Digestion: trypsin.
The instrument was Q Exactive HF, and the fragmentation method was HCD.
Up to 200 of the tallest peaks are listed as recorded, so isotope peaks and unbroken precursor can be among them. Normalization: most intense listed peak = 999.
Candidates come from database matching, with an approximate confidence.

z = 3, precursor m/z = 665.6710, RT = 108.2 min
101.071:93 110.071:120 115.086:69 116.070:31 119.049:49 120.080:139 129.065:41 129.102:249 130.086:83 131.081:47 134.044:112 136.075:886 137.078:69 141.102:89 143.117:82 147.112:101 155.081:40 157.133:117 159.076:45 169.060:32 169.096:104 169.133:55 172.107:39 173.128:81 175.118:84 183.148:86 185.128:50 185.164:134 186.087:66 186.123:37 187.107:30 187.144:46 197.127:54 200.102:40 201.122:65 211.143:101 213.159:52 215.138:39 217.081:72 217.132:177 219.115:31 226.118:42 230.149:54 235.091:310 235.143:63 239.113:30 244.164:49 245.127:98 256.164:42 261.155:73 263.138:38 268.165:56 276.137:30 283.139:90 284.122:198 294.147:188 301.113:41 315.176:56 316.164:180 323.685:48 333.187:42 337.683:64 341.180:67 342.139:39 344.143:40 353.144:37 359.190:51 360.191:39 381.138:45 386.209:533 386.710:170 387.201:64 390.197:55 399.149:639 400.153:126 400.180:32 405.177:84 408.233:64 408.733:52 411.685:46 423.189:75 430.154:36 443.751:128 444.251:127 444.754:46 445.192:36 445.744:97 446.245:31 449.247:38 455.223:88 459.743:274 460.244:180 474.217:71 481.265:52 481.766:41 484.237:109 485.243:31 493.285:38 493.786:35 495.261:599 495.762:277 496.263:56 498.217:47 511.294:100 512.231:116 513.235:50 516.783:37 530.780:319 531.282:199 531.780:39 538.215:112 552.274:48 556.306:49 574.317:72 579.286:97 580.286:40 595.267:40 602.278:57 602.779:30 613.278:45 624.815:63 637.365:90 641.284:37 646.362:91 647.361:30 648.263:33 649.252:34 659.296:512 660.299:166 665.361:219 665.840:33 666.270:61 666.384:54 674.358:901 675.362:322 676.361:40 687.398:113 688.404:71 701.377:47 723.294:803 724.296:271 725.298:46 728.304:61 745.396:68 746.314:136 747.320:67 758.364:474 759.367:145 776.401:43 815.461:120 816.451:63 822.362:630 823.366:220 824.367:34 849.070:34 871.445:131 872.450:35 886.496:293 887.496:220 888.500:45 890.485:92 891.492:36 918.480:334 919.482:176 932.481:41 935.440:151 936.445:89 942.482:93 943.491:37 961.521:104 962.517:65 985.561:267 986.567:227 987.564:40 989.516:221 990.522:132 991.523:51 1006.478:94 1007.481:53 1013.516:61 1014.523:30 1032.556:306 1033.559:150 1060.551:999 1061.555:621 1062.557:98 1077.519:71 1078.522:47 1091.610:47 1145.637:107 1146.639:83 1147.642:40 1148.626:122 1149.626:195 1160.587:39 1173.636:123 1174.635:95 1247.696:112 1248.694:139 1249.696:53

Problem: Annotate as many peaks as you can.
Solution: 147.112 [y1], 294.147 [y2], 423.189 [y3], 538.215 [y4], 723.294 [y6], 822.362 [y7], 411.685 [y7(2+)], 935.440 [y8], 1006.478 [y9], 1077.519 [y10], 159.076 [b2], 315.176 [b3], 511.294 [b5], 674.358 [b6], 337.683 [b6(2+)], 386.209 [b7(2+)], 918.480 [b8], 459.743 [b8(2+)], 989.516 [b9], 495.261 [b9(2+)], 1060.551 [b10], 530.780 [b10(2+)], 1173.636 [b11], 129.102 [y1-H2O], 130.086 [y1-NH3], 230.149 [y2-CH4SO], 276.137 [y2-H2O], 359.190 [y3-CH4SO], 405.177 [y3-H2O], 474.217 [y4-CH4SO], 602.278 [y5-CH4SO], 648.263 [y5-H2O], 649.252 [y5-NH3], 659.296 [y6-CH4SO], 353.144 [y6-H2O(2+)], 758.364 [y7-CH4SO], 871.445 [y8-CH4SO], 942.482 [y9-CH4SO], 1013.516 [y10-CH4SO], 1160.587 [y11-CH4SO], 493.285 [b5-H2O], 131.081 [a2], 646.362 [a6], 890.485 [a8], 961.521 [a9], 1032.556 [a10], 1145.637 [a11], 157.133 [int(AI-CO)], 169.133 [int(PV-CO)], 185.128 [int(AI)], 185.164 [int(IV-CO)], 186.087 [int(GQ)], 197.127 [int(PV)], 213.159 [int(IV)], 217.132 [int(PF-CO)], 235.143 [int(VY-CO)], 245.127 [int(PF)], 256.164 [int(AAI)], 263.138 [int(VY)], 301.113 [int(GQD)], 316.164 [int(PFA)], 360.191 [int(PVY)], 387.201 [int(PFAA)], 400.180 [int(VGQD)], 430.154 [int(GQDE)], 101.071 [Imm-Q], 120.080 [Imm-F], 136.075 [Imm-Y], 137.078 [Imm-Y M+1], 386.710 [b7(2+) M+1], 460.244 [b8(2+) M+1], 495.762 [b9(2+) M+1], 496.263 [b9(2+) M+2], 531.282 [b10(2+) M+1], 531.780 [b10(2+) M+2], 647.361 [a6 M+1], 660.299 [y6-CH4SO M+1], 675.362 [b6 M+1], 676.361 [b6 M+2], 724.296 [y6 M+1], 725.298 [y6 M+2], 759.367 [y7-CH4SO M+1], 823.366 [y7 M+1], 824.367 [y7 M+2], 872.450 [y8-CH4SO M+1], 891.492 [a8 M+1], 919.482 [b8 M+1], 936.445 [y8 M+1], 943.491 [y9-CH4SO M+1], 962.517 [a9 M+1], 990.522 [b9 M+1], 991.523 [b9 M+2], 1007.481 [y9 M+1], 1014.523 [y10-CH4SO M+1], 1033.559 [a10 M+1], 1061.555 [b10 M+1], 1062.557 [b10 M+2], 1078.522 [y10 M+1], 1146.639 [a11 M+1], 1147.642 [a11 M+2], 1174.635 [b11 M+1]

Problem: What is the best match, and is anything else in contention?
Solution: {"SARPVYPFAAIVGQDEM(ox)K": "99%"}

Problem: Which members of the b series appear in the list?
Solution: b2, b3, b5, b6, b7, b8, b9, b10 and b11.